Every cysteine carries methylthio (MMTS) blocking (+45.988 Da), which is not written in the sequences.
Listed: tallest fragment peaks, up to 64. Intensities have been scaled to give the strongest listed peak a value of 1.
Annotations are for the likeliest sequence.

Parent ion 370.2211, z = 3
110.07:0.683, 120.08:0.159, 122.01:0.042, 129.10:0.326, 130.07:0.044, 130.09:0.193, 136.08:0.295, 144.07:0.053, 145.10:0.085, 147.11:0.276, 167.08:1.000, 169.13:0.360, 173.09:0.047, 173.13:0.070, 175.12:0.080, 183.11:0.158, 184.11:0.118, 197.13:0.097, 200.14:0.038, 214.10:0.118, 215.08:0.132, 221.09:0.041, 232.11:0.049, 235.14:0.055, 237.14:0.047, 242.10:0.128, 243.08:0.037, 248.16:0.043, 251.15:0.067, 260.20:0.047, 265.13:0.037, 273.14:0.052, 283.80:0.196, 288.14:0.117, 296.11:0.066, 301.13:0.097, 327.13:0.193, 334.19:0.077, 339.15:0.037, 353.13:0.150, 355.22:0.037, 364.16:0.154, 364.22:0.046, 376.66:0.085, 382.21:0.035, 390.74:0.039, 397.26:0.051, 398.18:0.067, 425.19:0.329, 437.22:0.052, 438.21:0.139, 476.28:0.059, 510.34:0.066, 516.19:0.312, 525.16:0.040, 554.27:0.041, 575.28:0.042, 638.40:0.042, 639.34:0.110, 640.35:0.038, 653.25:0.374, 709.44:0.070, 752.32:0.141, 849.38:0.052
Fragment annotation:
- 147.11: y1+
- 260.20: y2+
- 397.26: y3+
- 510.34: y4+
- 638.40: y5+
- 709.44: y6+
- 355.22: y6++
- 390.74: y7++
- 129.10: y1-H2O+
- 130.09: y1-NH3+
- 382.21: b4-H2O+
- 200.14: a2+
- 364.22: precursor-H2O+++
- 110.07: imm H
Leading candidate: QVTAAQLHLK
Confidence in the match: 99%
Elemental formula: C49H85N15O14; Explained intensity: 23%; Bonds covered: 7 of 9; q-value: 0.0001; Species: Rattus norvegicus; Neutral mass: 1107.641 Da; Order not fixed by the main ion series: Q1-T3
Probably mixed in: QMPVHYGCK, charge 3, m/z 370.16; its peaks: y2+ 296.11, y3+ 353.13, y4+ 516.19, y5+ 653.25, y6+ 752.32, y7+ 849.38

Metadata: The sample analysed here came from Rattus norvegicus. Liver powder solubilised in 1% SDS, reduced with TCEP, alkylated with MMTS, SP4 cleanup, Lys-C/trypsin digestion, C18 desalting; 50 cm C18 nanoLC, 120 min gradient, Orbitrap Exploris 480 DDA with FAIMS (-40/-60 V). Recorded for this sample: strain: BXH6 recombinant inbred; material: liver; genotype: Tuft1 nonsense mutant. Proteolysis was carried out with trypsin. Note that the data were acquired on Orbitrap Exploris 480 with HCD fragmentation.